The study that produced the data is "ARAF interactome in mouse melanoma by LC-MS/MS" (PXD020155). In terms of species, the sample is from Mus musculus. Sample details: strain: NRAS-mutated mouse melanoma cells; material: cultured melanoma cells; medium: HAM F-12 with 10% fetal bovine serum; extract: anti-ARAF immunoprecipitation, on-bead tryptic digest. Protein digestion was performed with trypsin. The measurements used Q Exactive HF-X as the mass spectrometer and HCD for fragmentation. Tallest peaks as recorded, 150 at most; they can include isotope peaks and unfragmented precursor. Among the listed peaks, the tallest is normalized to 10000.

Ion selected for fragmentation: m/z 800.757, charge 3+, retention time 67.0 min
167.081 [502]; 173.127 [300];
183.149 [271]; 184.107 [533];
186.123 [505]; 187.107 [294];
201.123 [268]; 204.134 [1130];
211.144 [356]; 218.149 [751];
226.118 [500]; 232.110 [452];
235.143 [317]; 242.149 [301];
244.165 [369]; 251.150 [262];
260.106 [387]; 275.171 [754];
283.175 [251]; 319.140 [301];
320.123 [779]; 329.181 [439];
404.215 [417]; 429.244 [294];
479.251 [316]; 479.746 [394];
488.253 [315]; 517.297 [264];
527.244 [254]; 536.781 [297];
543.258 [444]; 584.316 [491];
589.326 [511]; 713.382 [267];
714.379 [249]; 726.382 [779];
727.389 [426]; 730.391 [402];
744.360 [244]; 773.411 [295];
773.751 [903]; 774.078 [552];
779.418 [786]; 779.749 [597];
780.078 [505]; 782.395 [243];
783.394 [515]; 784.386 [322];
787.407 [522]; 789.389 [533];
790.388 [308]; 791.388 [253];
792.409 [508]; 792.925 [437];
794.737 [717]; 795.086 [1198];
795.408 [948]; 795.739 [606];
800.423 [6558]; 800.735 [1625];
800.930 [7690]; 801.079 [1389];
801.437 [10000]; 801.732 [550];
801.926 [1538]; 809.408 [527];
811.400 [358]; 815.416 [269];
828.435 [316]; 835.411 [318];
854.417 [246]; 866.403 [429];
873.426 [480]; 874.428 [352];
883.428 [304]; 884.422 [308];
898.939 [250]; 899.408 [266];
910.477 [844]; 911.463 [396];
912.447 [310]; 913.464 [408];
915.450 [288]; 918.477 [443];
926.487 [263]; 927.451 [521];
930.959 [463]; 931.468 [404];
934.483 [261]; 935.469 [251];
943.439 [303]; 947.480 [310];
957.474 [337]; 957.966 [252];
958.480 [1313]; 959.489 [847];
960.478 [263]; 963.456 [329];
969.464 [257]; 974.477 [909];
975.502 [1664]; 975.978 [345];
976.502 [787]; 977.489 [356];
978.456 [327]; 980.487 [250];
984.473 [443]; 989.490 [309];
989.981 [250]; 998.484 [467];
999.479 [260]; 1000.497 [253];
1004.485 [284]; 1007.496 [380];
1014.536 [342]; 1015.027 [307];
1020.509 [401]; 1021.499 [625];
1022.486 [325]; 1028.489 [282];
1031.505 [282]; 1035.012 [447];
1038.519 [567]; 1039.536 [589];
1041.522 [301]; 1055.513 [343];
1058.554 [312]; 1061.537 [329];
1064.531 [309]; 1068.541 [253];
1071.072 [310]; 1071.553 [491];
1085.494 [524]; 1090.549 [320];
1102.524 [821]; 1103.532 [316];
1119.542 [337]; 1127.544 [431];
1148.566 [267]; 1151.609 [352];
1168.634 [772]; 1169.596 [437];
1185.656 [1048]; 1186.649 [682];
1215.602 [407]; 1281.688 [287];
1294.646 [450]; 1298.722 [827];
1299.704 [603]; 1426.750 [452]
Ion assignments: 204.134 -> y2 +GK | 275.171 -> y3 +A | 589.326 -> y6 +SNL | 726.382 -> y7 +H | 873.426 -> y8 +M(ox) | 974.477 -> y9 +T | 1102.524 -> y10 +Q | 1215.602 -> y11 +I | 713.382 -> y13(2+) +PL | 1014.536 -> y18(2+) | 1071.072 -> y19(2+) +L | 260.106 -> b2 +QM | 828.435 -> b7 | 975.502 -> b8 +F | 488.253 -> b8(2+) | 536.781 -> b9(2+) +P | 1185.656 -> b10 +L | 1298.722 -> b11 +I | 186.123 -> y2-H2O | 187.107 -> y2-NH3 | 1085.494 -> y10-NH3 | 543.258 -> y10-NH3(2+) | 1151.609 -> y11-CH4SO | 811.400 -> b7-NH3 | 957.474 -> b8-H2O | 958.480 -> b8-NH3 | 479.251 -> b8-H2O(2+) | 479.746 -> b8-NH3(2+) | 1055.513 -> b9-NH3 | 1168.634 -> b10-NH3 | 584.316 -> b10-H2O(2+) | 1281.688 -> b11-NH3 | 998.484 -> b17-NH3(2+) | 1090.549 -> b19-NH3(2+) | 232.110 -> a2 | 779.418 -> precursor-CH4SO(3+) | 794.737 -> precursor-H2O(3+) | 795.086 -> precursor-NH3(3+) | 242.149 -> internal-LAG | 727.389 -> y7 M+1 | 779.749 -> precursor-CH4SO(3+) M+1 | 780.078 -> precursor-CH4SO(3+) M+2 | 874.428 -> y8 M+1 | 959.489 -> b8-NH3 M+1 | 976.502 -> b8 M+1 | 1103.532 -> y10 M+1 | 1186.649 -> b10 M+1
Candidate: QMLGERLFPLIQTM(ox)HSNLAGK
Est. probability: 0.99
Lower-ranked matches: none
Modified residues: oxidation on M14 | Monoisotopic mass: 2399.2454 Da | Matched intensity: 29% | Bonds covered: 13 of 20 | From protein: Polyadenylate-binding protein (Pabpc4, Q6PHQ9) | Protein positions: 585-605 | Residues whose order the peaks leave open: Q1-M2, G4-L7, S16-L18, G20-K21